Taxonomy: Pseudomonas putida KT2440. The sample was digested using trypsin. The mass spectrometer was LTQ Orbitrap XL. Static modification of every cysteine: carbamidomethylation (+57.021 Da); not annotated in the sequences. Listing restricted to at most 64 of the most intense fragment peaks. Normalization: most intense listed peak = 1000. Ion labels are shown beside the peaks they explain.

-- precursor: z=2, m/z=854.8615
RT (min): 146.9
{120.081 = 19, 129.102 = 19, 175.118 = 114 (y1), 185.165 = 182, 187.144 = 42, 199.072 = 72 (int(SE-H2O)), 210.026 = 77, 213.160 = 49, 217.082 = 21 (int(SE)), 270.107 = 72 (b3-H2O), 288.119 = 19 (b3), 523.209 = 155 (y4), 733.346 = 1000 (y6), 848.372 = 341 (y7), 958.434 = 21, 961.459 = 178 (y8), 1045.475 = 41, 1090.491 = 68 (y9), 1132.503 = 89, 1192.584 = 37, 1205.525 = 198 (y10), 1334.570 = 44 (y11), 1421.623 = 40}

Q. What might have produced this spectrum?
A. {"ASESEDELDPLGCMR": 0.99}

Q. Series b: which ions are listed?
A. b3.